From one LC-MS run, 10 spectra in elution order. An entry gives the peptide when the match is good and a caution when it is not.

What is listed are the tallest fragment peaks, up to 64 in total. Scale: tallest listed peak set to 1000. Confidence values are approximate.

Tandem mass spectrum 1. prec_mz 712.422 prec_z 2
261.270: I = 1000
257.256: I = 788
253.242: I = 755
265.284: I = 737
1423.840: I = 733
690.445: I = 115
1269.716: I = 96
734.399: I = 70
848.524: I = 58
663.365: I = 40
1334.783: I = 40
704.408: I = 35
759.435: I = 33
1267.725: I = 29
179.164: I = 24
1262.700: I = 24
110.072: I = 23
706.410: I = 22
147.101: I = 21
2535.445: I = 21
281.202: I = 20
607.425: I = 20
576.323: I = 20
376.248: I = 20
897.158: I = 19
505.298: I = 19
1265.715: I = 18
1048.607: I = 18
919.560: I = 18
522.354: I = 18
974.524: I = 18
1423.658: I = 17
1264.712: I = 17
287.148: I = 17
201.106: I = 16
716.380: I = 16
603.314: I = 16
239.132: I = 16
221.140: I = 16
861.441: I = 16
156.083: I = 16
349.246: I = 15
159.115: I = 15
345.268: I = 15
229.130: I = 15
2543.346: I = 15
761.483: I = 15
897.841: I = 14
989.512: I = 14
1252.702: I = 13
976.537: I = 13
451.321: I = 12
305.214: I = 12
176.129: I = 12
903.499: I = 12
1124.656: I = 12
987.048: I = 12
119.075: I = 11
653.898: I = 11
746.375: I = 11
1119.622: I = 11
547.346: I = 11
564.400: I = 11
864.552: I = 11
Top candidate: (tmtpro)-AEASAPAK(tmtpro)A, probability 90%
Assignments:
- y2, 522.35
- y4, 690.45
- y5, 761.48
- y6, 848.52
- y7, 919.56
- y8, 1048.61
- b1, 376.25
- b2, 505.30
- b3, 576.32
- b4, 663.37
- b5, 734.40
- b8, 1334.78
- b5-H2O, 716.38
- parent, 1423.84
- intact tag, 305.21

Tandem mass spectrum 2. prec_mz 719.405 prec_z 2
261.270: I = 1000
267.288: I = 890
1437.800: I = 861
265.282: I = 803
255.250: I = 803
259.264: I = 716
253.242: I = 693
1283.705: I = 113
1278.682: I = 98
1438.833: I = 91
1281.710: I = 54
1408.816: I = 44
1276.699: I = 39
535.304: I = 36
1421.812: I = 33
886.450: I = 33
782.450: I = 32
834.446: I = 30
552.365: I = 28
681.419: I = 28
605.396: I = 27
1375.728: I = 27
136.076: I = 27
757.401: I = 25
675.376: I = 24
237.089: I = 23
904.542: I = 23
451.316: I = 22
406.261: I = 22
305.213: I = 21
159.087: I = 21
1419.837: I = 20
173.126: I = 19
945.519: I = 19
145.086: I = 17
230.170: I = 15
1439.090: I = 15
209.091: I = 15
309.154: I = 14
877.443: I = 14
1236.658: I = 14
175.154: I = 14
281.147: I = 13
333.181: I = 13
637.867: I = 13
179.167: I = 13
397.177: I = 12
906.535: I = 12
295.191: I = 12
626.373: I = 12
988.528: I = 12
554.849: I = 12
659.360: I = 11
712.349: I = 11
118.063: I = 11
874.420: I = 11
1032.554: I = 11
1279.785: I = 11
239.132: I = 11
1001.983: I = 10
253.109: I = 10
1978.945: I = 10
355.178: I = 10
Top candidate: (tmtpro)-TSYTETK(tmtpro), probability 90%
Assignments:
- y1, 451.32
- y2, 552.37
- y3, 681.42
- y4, 782.45
- y5, 945.52
- y6, 1032.55
- b1, 406.26
- b4, 757.40
- b5, 886.45
- parent, 1437.80
- immonium Y, 136.08
- intact tag, 305.21

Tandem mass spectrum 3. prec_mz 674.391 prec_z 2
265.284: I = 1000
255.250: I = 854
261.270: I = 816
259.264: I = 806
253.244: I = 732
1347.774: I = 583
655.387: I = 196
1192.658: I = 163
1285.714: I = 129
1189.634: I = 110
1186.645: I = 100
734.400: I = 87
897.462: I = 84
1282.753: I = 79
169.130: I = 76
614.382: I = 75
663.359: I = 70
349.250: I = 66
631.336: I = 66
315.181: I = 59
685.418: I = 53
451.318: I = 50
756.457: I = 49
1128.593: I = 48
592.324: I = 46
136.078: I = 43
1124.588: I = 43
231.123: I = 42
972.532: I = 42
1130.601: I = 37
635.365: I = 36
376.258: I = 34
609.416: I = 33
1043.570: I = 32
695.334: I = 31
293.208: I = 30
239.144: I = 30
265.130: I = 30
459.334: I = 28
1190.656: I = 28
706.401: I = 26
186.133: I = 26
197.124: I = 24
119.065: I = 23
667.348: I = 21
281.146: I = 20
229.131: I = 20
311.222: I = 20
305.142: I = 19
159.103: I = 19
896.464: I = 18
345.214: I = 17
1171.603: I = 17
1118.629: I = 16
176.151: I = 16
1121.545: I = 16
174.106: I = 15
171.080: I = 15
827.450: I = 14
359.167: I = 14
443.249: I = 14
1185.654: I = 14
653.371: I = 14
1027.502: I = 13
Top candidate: (tmtpro)-ASEAAYK(tmtpro), probability 85%
Assignments:
- y1, 451.32
- y2, 614.38
- y3, 685.42
- y4, 756.46
- y5^2, 443.25
- y6, 972.53
- b3, 592.32
- b4, 663.36
- b5, 734.40
- b6, 897.46
- a4, 635.37
- a5, 706.40
- parent, 1347.77
- immonium Y, 136.08

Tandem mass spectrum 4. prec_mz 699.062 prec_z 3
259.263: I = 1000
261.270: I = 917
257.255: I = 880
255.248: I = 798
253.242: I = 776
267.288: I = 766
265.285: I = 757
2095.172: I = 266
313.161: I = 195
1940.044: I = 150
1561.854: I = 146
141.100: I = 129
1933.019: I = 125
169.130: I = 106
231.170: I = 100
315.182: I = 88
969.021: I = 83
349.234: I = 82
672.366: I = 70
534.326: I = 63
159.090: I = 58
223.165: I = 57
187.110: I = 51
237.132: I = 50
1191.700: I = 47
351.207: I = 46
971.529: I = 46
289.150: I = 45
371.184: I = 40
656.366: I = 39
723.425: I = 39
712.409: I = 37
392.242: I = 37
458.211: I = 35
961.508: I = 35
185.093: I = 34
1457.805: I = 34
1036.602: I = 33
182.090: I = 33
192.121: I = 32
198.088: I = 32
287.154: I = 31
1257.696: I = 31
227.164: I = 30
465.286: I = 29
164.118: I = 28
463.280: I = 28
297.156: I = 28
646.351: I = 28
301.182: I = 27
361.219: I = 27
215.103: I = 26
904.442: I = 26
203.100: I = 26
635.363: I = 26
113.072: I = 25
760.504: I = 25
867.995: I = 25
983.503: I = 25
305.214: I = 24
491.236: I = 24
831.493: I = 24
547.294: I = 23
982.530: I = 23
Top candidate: (tmtpro)-SAAPSADSK(tmtpro)PVDVSR, probability 40%
Assignments:
- y3, 361.22
- y6, 672.37
- y8, 1191.70
- y12, 1561.85
- b1, 392.24
- b2, 463.28
- b3, 534.33
- b9^2, 712.41
- b12^2, 868.00
- parent, 2095.17
- intact tag, 305.21

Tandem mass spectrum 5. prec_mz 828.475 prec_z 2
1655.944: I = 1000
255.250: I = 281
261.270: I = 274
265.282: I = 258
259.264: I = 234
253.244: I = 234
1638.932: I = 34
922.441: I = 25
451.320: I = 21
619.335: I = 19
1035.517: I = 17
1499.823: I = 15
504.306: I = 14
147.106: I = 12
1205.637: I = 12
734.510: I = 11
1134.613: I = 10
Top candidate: (tmtpro)-AQDSTDLVAK(tmtpro), probability 90%
Protein match: T-complex protein 1 subunit alpha (TCP1, P18279); Protein's organism: Cricetulus griseus
Assignments:
- y1, 451.32
- y4, 734.51
- b2, 504.31
- b3, 619.34
- b6, 922.44
- b7, 1035.52
- b8, 1134.61
- b9, 1205.64
- parent, 1655.94

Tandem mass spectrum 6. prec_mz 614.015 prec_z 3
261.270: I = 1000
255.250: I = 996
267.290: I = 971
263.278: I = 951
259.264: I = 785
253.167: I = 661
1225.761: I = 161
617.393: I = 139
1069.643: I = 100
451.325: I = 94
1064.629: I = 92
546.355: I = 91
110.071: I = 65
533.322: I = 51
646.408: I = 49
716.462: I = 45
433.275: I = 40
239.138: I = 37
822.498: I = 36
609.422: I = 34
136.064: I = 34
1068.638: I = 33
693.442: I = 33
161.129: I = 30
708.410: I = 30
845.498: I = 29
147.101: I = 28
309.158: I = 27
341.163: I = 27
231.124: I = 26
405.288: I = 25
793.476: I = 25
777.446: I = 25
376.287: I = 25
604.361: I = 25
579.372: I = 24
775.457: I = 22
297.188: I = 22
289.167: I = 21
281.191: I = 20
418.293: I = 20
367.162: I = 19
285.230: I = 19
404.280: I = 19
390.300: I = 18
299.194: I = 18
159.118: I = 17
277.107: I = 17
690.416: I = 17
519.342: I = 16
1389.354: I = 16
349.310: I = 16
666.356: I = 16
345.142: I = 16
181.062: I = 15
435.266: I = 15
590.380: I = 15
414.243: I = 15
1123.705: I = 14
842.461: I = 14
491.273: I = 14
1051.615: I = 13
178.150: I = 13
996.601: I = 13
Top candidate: (tmtpro)-QLAVEAESEQK(tmtpro), probability 90%
Protein match: Coatomer subunit beta' (Copb2, A0A8C2L9G7); Protein's organism: Cricetulus griseus
Assignments:
- y1, 451.33
- y2, 579.37
- y3, 708.41
- b1, 433.28
- b2, 546.36
- b3, 617.39
- b4, 716.46
- b5, 845.50
- y3-H2O, 690.42
- y4-H2O, 777.45

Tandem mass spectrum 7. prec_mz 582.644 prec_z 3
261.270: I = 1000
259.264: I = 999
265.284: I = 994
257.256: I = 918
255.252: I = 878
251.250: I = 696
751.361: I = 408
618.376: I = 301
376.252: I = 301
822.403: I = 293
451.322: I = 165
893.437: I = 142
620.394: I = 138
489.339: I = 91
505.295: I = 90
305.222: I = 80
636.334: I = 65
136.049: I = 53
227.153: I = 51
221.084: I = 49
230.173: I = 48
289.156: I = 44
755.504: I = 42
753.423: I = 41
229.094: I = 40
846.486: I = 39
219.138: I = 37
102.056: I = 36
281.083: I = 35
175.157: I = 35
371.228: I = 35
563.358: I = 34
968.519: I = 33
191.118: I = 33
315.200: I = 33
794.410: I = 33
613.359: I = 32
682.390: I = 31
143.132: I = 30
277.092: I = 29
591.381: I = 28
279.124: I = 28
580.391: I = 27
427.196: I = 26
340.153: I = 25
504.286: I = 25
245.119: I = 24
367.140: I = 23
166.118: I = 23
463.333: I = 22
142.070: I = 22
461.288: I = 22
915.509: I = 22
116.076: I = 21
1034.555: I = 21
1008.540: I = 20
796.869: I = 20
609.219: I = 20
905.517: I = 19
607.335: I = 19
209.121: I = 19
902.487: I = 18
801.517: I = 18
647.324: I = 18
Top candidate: (tmtpro)-AEMDAAVAAC(cam)K(tmtpro) at M+1, probability 99%
Protein match: Methylmalonate-semialdehyde/malonate-semialdehyde dehydrogenase [acylating], mitochondrial (Aldh6a1, A0A8C2N1P2); Protein's organism: Cricetulus griseus
Assignments:
- y1, 451.32
- y3, 682.39
- y4, 753.42
- b1, 376.25
- b2, 505.30
- b3, 636.33
- b4, 751.36
- b5, 822.40
- b6, 893.44
- a5, 794.41
- immonium E, 102.06

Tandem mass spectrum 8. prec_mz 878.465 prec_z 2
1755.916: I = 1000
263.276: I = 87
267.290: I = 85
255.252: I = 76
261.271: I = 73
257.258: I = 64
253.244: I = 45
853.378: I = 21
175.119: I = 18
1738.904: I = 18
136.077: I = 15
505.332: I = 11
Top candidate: (tmtpro)-SILGIDSAYDQNR, probability 90%
Assignments:
- y1, 175.12
- y7, 853.38
- b2, 505.33
- parent, 1755.92
- immonium Y, 136.08

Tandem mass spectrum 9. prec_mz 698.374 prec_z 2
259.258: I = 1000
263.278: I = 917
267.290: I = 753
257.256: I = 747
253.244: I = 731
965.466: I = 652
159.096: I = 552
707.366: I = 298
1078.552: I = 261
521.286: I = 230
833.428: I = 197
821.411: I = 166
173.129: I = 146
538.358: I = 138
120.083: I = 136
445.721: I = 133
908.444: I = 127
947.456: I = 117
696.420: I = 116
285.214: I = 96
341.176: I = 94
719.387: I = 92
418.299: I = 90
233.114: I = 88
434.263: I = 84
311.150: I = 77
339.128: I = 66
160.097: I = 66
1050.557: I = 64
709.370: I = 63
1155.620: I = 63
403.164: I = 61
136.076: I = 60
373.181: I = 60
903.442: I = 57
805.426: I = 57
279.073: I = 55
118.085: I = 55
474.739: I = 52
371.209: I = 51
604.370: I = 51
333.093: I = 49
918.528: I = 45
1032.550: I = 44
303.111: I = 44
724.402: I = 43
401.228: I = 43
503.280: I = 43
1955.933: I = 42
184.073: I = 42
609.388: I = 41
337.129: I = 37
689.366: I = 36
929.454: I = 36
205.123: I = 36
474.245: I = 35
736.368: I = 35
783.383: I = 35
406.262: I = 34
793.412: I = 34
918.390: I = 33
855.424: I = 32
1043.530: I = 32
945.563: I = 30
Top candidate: (tmtpro)-ESWNSGIISV, probability 99%
Protein match: MICOS complex subunit MIC13 (Micos13, G3HCJ0); Protein's organism: Cricetulus griseus
Assignments:
- y1, 118.09
- b1, 434.26
- b2, 521.29
- b3, 707.37
- b4, 821.41
- b5, 908.44
- b6, 965.47
- b7, 1078.55
- b2-H2O, 503.28
- b6-H2O, 947.46
- a1, 406.26
- a4, 793.41
- a7, 1050.56
- parent-H2O^2, 689.37

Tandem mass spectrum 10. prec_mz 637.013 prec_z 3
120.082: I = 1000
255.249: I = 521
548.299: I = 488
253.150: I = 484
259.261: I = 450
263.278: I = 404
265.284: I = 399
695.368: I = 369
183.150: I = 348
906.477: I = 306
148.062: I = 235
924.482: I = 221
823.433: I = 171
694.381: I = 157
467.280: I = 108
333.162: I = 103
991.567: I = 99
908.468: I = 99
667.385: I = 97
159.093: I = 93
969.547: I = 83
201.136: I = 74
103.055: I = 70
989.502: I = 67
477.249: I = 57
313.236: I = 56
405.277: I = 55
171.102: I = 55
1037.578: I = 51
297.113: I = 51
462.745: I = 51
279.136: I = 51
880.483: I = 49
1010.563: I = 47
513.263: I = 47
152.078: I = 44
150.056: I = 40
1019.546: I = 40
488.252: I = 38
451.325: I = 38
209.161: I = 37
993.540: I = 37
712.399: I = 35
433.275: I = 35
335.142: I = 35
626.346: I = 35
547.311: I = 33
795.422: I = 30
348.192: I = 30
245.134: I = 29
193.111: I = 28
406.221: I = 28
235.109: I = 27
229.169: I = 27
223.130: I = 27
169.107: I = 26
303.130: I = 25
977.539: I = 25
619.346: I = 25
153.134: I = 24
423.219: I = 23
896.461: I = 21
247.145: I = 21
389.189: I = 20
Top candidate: (tmtpro)-GADFQTLPIGSSAIVE, probability 90%
Protein match: Thrombomodulin (Thbd, A0A8C2LUW1); Protein's organism: Cricetulus griseus
Assignments:
- y1, 148.06
- b2, 433.28
- b3, 548.30
- b4, 695.37
- b5, 823.43
- b6, 924.48
- b7, 1037.58
- b6-H2O, 906.48
- b7-H2O, 1019.55
- a2, 405.28
- int. GSSA, 303.13
- immonium F, 120.08

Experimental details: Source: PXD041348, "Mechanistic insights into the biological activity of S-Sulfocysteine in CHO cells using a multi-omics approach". The biological source of the sample is Cricetulus griseus. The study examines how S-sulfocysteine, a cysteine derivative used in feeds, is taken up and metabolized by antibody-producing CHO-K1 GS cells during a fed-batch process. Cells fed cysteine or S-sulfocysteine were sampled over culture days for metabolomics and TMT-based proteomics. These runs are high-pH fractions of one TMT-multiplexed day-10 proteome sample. Recorded for this sample: run type: fraction series; strain: CHO-K1 GS; material: cells; extract: tryptic peptides, high pH reversed-phase fraction; fraction: fraction 2. Peptides were generated by digestion with trypsin. Mass spectrometer used: timsTOF Pro.